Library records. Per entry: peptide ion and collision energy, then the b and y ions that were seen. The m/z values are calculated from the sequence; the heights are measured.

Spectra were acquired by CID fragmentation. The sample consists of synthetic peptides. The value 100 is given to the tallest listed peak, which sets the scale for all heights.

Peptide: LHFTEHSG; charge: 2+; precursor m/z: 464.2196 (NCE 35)
(163.071, 4) [y2]
(215.090, 3) [y4++]
(251.150, 73) [b2]
(265.614, 1) [y5++]
(300.130, 4) [y3]
(339.148, 2) [y6++]
(383.188, 31) [b6++]
(398.219, 28) [b3]
(407.678, 61) [y7++]
(426.704, 28) [b7++]
(429.173, 9) [y4]
(499.266, 3) [b4]
(530.221, 16) [y5]
(628.309, 8) [b5]
(677.289, 100) [y6]
(765.368, 9) [b6]
(814.348, 2) [y7]

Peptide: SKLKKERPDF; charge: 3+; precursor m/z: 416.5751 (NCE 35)
(166.086, 9) [y1]
(216.134, 8) [b2]
(293.208, 8) [b5++]
(329.218, 9) [b3]
(357.729, 4) [b6++]
(378.166, 7) [y3]
(396.206, 16) [y6++]
(435.780, 7) [b7++]
(457.313, 4) [b4]
(460.253, 6) [y7++]
(484.306, 2) [b8++]
(516.795, 100) [y8++]
(534.267, 8) [y4]
(541.819, 70) [b9++]
(580.843, 12) [y9++]
(585.408, 1) [b5]
(663.310, 13) [y5]
(791.405, 10) [y6]

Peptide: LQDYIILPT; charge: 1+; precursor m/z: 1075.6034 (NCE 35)
(357.177, 1) [b3]
(520.240, 4) [b4]
(556.370, 9) [y5]
(633.324, 11) [b5]
(746.408, 45) [b6]
(859.492, 100) [b7]
(956.545, 28) [b8]